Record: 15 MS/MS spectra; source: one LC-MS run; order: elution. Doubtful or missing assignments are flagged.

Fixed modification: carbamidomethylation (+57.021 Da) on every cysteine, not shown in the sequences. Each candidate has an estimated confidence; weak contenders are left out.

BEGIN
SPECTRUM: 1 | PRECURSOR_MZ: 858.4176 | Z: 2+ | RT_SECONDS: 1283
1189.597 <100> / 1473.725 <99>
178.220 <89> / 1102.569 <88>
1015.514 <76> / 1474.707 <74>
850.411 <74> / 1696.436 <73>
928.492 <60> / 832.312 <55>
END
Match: NQGGGLSSSGAGEGQGPKK
Confidence: good, 90%
Competing matches: none in contention
Source protein: Bifunctional glutamate/proline--tRNA ligase (EPRS1, P07814) | Neutral mass: 1714.821 Da | Order taken from the database: N1-Q2, G3-L6, G10-K19
Annotated peaks:
928.49 y10
1015.51 y11
1102.57 y12
1189.60 y13
1473.73 y17

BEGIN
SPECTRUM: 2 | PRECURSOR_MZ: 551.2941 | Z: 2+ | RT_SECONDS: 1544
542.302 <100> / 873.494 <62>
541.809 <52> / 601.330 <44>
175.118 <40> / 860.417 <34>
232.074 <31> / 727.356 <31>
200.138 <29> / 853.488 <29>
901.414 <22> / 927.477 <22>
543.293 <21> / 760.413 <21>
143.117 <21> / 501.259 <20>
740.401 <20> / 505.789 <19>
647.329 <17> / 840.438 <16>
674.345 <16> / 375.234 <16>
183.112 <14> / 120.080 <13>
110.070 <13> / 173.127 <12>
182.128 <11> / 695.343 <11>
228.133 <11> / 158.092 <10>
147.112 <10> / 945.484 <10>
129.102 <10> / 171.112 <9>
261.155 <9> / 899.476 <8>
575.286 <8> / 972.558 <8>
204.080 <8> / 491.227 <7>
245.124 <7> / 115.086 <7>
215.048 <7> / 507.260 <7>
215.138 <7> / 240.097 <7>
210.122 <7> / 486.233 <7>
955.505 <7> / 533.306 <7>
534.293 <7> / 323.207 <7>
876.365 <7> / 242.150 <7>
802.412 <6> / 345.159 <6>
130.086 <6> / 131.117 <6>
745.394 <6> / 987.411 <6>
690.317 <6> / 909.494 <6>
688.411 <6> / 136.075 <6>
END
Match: ACIRPEISR
Confidence: firm, 99%
Competing matches: none in contention
Source protein: Alpha-1,3-mannosyl-glycoprotein 2-beta-N-acetylglucosaminyltransferase (MGAT1, P26572) | Neutral mass: 1100.574 Da | Order taken from the database: A1-C2, P5-E6
Annotated peaks:
175.12 y1
375.23 y3
601.33 y5
232.07 b2
345.16 b3
501.26 b4
727.36 b6
840.44 b7
927.48 b8
158.09 y1-NH3
245.12 y2-NH3
740.40 y6-NH3
853.49 y7-NH3
507.26 y8-NH3++
204.08 a2
899.48 a8

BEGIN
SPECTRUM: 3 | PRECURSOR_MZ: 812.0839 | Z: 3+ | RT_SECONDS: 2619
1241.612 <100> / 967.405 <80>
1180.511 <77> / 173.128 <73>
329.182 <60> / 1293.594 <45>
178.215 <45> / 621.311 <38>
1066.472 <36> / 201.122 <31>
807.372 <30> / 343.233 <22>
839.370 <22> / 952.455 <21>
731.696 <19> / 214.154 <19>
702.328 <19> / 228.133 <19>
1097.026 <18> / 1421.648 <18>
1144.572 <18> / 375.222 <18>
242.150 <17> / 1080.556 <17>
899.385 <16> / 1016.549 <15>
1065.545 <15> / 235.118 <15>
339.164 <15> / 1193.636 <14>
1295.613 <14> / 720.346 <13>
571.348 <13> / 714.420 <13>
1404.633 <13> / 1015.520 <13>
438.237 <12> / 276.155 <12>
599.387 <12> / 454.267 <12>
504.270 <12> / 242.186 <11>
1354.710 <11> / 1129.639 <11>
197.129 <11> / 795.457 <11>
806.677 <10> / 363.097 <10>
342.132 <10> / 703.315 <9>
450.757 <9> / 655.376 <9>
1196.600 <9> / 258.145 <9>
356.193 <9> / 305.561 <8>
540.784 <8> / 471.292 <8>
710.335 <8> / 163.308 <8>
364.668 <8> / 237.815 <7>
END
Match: IKPHLM[Oxidation]SQELPEDWDKQPVK
Confidence: firm, 99%
Competing matches: none in contention
Source protein: Protein disulfide-isomerase (P4HB, P07237) | Neutral mass: 2433.230 Da | Order taken from the database: I1-K2, P3-E9, P18-K20
Annotated peaks:
343.23 y3
471.29 y4
599.39 y5
714.42 y6
450.76 y7++
1015.52 y8
1144.57 y9
1241.61 y10
621.31 y10++
1354.71 y11
1097.03 y18++
731.70 y18+++
242.19 b2
1080.56 b9
540.78 b9++
1193.64 b10
454.27 y4-NH3
1016.55 b9-CH4SO
1129.64 b10-CH4SO
342.13 internal PED
Likely co-fragmented peptide: TVQLNVCSSEEVEK, 2+, precursor 811.39. Ions: b2 201.12, y2 276.16, b3 329.18, y3 375.22, b6 655.38, y6 720.35, y7 807.37, y8 967.41, y9 1066.47, y10 1180.51, y11 1293.59

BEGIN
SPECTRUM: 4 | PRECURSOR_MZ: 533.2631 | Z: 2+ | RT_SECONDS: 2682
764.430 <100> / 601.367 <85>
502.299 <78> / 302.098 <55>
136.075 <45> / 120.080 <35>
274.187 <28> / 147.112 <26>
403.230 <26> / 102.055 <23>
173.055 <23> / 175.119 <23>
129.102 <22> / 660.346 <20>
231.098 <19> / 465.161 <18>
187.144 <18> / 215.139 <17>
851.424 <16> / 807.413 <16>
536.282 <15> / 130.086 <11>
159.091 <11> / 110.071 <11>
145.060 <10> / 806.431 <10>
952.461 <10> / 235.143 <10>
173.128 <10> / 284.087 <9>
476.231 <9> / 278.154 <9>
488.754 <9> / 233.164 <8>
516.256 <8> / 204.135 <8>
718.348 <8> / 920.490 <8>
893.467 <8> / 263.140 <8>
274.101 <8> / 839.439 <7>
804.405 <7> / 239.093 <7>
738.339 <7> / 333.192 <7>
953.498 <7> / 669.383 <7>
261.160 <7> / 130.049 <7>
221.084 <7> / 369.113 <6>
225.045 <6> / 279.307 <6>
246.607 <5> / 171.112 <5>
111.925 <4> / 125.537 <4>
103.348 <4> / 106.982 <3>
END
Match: DGEYVVEVR
Confidence: firm, 99%
Competing matches: none in contention
Source protein: Contactin-1 (CNTN1, Q12860) | Neutral mass: 1064.512 Da | Order taken from the database: D1-G2
Annotated peaks:
175.12 y1
274.19 y2
403.23 y3
502.30 y4
601.37 y5
764.43 y6
893.47 y7
173.06 b2
302.10 b3
465.16 b4
284.09 b3-H2O
145.06 a2
274.10 a3
235.14 internal YV-CO
263.14 internal YV
102.06 immonium E
136.08 immonium Y

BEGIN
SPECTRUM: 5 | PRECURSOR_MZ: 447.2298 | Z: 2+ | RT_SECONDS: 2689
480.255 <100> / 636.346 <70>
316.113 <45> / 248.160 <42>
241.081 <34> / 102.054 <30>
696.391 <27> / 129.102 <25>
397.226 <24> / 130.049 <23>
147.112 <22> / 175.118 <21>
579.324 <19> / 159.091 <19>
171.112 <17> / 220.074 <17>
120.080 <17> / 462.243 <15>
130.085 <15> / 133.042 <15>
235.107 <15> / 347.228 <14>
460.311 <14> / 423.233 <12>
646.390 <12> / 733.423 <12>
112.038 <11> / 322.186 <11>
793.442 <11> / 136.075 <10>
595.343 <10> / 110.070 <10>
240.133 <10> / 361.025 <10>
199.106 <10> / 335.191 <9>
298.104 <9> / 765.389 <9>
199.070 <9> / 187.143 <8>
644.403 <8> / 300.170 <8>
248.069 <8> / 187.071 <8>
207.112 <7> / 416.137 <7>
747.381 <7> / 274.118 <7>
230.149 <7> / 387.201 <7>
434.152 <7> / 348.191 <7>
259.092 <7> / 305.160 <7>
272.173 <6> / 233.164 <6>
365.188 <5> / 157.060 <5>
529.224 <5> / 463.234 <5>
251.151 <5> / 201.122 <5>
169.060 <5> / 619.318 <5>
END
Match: CSWLVTK
Confidence: firm, 99%
Competing matches: none in contention
Source protein: Tumor necrosis factor receptor superfamily member 14 (TNFRSF14, Q92956) | Neutral mass: 892.445 Da | Order taken from the database: none
Annotated peaks:
147.11 y1
248.16 y2
347.23 y3
460.31 y4
646.39 y5
733.42 y6
248.07 b2
434.15 b3
129.10 y1-H2O
130.09 y1-NH3
230.15 y2-H2O
416.14 b3-H2O
529.22 b4-H2O
133.04 a1
220.07 a2
387.20 internal SWL
159.09 immonium W

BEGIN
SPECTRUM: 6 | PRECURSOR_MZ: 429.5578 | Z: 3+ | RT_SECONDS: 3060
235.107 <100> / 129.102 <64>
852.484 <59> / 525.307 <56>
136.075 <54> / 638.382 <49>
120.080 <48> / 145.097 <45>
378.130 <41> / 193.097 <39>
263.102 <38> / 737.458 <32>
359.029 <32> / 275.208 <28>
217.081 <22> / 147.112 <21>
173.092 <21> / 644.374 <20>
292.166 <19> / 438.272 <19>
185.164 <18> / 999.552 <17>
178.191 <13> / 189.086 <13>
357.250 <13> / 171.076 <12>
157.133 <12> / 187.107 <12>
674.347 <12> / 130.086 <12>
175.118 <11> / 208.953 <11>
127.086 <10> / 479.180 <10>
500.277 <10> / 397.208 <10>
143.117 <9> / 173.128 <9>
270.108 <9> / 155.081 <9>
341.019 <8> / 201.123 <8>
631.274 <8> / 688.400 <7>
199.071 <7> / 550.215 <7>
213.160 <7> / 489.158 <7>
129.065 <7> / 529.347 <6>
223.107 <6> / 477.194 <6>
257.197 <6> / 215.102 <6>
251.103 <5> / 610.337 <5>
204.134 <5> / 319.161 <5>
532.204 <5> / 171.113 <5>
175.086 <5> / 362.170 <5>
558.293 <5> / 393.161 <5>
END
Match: ATDFDVLSYKK
Confidence: firm, 99%
Competing matches: none in contention
Source protein: Phosphatidylinositol-3-phosphatase SAC1 (SACM1L, Q9NTJ5) | Neutral mass: 1285.652 Da | Order taken from the database: A1-T2
Annotated peaks:
147.11 y1
275.21 y2
438.27 y3
525.31 y4
638.38 y5
737.46 y6
852.48 y7
999.55 y8
500.28 y8++
173.09 b2
550.22 b5
129.10 y1-H2O
130.09 y1-NH3
257.20 y2-H2O
155.08 b2-H2O
270.11 b3-H2O
532.20 b5-H2O
631.27 b6-H2O
145.10 a2
173.13 internal LS-CO
185.16 internal VL-CO
187.11 internal DV-CO
189.09 internal TD-CO
199.07 internal TD-H2O
201.12 internal LS
213.16 internal VL
215.10 internal DV
217.08 internal TD
223.11 internal SY-CO
235.11 internal DF-CO
251.10 internal SY
263.10 internal DF
292.17 internal YK
362.17 internal FDV
378.13 internal DFD
479.18 internal TDFD
120.08 immonium F
136.08 immonium Y

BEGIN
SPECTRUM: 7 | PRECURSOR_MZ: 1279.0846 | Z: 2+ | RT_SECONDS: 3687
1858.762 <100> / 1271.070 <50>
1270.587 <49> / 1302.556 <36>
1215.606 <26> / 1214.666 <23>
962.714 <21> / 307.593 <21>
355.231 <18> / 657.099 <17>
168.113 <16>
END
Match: QLISEKPSQEDGNTTEEFDSFR
Confidence: tentative, 60%
Competing matches: none in contention
Neutral mass: 2556.155 Da
Annotated peaks:
1302.56 y11
1858.76 y16
355.23 b3
1270.59 precursor-NH3++

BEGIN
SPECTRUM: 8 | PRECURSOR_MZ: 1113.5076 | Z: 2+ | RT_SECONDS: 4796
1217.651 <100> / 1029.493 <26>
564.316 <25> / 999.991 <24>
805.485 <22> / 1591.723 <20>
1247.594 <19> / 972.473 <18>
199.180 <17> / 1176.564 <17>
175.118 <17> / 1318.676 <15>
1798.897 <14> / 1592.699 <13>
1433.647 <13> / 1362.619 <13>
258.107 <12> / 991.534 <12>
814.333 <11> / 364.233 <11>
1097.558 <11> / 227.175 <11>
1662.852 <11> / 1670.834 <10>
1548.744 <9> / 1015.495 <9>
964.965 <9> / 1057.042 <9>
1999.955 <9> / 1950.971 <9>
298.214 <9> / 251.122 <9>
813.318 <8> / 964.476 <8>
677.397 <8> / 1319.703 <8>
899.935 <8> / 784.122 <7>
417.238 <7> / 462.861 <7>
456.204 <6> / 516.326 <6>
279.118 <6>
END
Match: MFQEVSAADAFGPGTEGQVER
Confidence: good, 90%
Competing matches: none in contention
Source protein: Interleukin-6 receptor subunit beta (IL6ST, P40189) | Neutral mass: 2225.001 Da | Order taken from the database: M1-F2, Q3-V5, S6-A7, P13-E20
Annotated peaks:
175.12 y1
972.47 y9
1029.49 y10
1176.56 y11
1247.59 y12
1362.62 y13
1433.65 y14
1591.72 y16
279.12 b2
251.12 a2
258.11 internal AAD

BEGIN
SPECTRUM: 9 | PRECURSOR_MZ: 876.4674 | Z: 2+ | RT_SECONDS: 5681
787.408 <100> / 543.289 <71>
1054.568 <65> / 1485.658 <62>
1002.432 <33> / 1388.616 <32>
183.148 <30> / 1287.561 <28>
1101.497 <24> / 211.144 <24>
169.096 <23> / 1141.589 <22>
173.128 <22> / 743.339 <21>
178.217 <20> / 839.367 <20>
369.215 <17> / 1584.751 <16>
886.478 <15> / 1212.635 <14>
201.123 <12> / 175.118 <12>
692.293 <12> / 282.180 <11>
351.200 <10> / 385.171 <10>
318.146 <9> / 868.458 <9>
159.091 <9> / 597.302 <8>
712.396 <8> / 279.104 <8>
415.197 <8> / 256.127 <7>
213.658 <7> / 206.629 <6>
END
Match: SLEPLASPAVPFPGGQGK
Confidence: good, 90%
Competing matches: none in contention
Source protein: Myelin regulatory factor (MYRF, Q9Y2G1) | Neutral mass: 1750.920 Da | Order taken from the database: S1-L2, E3-L5, P8-A9, P11-F12, P13-K18
Annotated peaks:
543.29 y6
787.41 y8
886.48 y9
1054.57 y11
1141.59 y12
1212.64 y13
201.12 b2
173.13 a2
256.13 internal ASP
282.18 internal PLA
369.22 internal PLAS

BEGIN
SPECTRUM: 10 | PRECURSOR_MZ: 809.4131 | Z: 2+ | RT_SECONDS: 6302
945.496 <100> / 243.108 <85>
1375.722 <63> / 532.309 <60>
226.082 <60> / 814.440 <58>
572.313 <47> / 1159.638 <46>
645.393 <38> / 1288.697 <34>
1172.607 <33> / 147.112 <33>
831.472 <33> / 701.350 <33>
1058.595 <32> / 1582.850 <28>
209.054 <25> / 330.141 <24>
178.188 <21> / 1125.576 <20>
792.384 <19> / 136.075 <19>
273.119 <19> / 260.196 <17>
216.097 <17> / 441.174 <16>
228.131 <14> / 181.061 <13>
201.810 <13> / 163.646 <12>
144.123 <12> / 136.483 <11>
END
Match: NQSETLNWLSNAIK
Confidence: firm, 99%
Competing matches: none in contention
Source protein: Cytoskeleton-associated protein 5 (CKAP5, Q14008) | Neutral mass: 1616.812 Da | Order taken from the database: N1-Q2, L6-N7, S10-A12
Annotated peaks:
147.11 y1
260.20 y2
532.31 y5
645.39 y6
831.47 y7
1058.60 y9
1159.64 y10
1288.70 y11
1375.72 y12
243.11 b2
330.14 b3
814.44 y7-NH3
226.08 b2-NH3
441.17 b4-H2O
216.10 internal QS
273.12 internal SNA

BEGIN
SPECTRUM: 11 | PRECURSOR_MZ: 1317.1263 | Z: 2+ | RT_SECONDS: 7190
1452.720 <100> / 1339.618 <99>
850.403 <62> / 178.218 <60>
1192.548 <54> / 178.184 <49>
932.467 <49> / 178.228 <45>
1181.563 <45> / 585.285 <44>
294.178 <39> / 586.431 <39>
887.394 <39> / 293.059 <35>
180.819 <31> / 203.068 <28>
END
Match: LPSTGEGTQFYLFENVDNAQQFK
Confidence: good, 90%
Competing matches: none in contention
Source protein: Heme oxygenase 2 (HMOX2, P30519) | Neutral mass: 2632.238 Da | Order taken from the database: L1-E6, G7-Y11, E14-V16, D17-Q21, F22-K23
Annotated peaks:
294.18 y2
850.40 y7
1192.55 y10
1339.62 y11
1452.72 y12
585.29 b6
1181.56 b11

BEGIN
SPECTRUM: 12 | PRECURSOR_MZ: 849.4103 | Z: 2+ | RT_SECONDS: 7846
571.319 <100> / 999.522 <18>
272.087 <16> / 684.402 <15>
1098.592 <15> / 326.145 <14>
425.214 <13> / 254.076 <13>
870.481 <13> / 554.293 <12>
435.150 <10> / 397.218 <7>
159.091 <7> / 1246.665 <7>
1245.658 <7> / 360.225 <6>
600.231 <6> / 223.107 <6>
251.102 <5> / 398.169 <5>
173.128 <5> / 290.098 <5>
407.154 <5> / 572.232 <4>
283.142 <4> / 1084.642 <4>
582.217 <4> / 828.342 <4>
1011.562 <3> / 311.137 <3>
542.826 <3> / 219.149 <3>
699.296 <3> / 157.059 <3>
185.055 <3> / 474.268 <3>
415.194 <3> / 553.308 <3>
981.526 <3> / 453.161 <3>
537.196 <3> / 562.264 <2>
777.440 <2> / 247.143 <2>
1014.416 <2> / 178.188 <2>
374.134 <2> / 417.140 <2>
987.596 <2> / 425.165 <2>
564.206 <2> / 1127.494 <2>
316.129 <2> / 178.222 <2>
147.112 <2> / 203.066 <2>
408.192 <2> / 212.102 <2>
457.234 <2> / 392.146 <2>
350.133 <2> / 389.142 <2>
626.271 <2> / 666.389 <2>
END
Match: no reliable match
Neutral mass: 1696.806 Da

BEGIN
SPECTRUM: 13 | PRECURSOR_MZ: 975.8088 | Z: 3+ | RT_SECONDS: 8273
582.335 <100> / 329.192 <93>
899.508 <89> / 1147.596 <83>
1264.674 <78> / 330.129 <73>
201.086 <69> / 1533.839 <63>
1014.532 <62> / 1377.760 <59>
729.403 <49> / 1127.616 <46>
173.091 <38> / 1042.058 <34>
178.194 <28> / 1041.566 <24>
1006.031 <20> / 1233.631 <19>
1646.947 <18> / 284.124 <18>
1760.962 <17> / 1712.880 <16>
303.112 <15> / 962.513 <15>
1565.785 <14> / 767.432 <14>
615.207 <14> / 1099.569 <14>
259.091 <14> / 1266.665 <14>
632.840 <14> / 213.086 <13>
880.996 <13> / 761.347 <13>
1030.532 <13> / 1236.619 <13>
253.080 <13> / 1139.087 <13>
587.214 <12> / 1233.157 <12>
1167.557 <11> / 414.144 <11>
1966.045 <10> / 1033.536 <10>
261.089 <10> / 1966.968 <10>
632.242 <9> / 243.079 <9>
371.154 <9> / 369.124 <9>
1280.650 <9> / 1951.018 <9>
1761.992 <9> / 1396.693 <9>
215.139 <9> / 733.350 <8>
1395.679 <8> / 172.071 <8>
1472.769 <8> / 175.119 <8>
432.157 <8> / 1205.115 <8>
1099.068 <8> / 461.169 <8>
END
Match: AEEMGNPDASYNLGVLHLDGIFPGVPGR
Confidence: firm, 99%
Competing matches: none in contention
Source protein: Protein sel-1 homolog 3 (SEL1L3, Q68CR1) | Neutral mass: 2924.405 Da | Order taken from the database: A1-E2, G5-N6, G14-V15, G20-I21, P23-V25, P26-G27
Annotated peaks:
175.12 y1
329.19 y3
582.34 y6
729.40 y7
899.51 y9
1014.53 y10
1127.62 y11
1264.67 y12
632.84 y12++
1377.76 y13
1533.84 y15
767.43 y15++
1646.95 y16
1760.96 y17
881.00 y17++
962.51 y18++
1006.03 y19++
1041.57 y20++
1099.07 y21++
1147.60 y22++
201.09 b2
330.13 b3
461.17 b4
632.24 b6
1139.09 y22-NH3++
615.21 b6-NH3
173.09 a2
172.07 internal GN
213.09 internal PD
243.08 internal EM-H2O
259.09 internal EE
261.09 internal EM
284.12 internal PDA
303.11 internal MGN
371.15 internal PDAS
432.16 internal EMGN
1042.06 y20++ isotope
1099.57 y21++ isotope

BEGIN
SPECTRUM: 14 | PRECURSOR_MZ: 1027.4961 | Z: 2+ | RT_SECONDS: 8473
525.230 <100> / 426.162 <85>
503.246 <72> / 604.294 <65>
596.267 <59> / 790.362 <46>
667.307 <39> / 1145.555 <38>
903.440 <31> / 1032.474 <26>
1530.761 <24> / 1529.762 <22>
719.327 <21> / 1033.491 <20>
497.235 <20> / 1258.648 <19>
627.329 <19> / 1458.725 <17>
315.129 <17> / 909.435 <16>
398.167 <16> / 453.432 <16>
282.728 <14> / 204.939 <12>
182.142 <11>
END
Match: YFNVHELEALLQEM[Oxidation]SSK
Confidence: good, 85%
Competing matches: none in contention
Source protein: Transport and Golgi organization protein 1 homolog (MIA3, Q5JRA6) | Neutral mass: 2052.978 Da | Order taken from the database: Y1-V4, H5-E6, A9-K17
Annotated peaks:
1530.76 y13
790.36 b6
903.44 b7
1032.47 b8
503.25 y9-NH3++

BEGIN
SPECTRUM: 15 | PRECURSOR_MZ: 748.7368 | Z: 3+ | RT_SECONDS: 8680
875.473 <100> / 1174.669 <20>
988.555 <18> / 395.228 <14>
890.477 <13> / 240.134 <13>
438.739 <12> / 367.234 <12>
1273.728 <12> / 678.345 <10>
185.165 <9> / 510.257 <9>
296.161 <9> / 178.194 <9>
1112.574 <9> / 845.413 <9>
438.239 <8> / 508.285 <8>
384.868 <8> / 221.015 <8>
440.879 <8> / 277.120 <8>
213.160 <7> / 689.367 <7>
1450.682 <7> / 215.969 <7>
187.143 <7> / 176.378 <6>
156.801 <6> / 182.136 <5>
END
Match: [Gln->pyro-Glu]-QALVDSVFQVSVLPGNVGYLR
Confidence: good, 90%
Competing matches: none in contention
Source protein: Retinol-binding protein 3 (RBP3, P10745) | Neutral mass: 2243.189 Da | Order taken from the database: Q1-L3, S6-Q9, S11-V12, P14-V17, G18-R21
Annotated peaks:
508.29 y4
875.47 y8
438.24 y8++
988.56 y9
1174.67 y11
1273.73 y12
296.16 b3
395.23 b4
510.26 b5
678.35 b7-H2O
367.23 a4
185.17 internal LV-CO
213.16 internal LV

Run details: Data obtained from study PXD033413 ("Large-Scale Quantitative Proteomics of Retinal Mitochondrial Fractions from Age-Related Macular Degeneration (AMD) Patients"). The specimen is from Homo sapiens. RPE pellets freeze/thawed, differential centrifugation to organelle-enriched fraction; surfactant cocktail extraction, precipitation, on-pellet tryptic digestion; nano-LC (65 cm C18, 180 min) Orbitrap Fusion Lumos DDA, HCD, 240k MS1 (IonStar label-free). Recorded for this sample: material: retinal pigment epithelium, organelle-enriched fraction; clinical group: early AMD (Minnesota Grading System stage 2). Protein cleavage by trypsin. Instrument used: Orbitrap Fusion Lumos.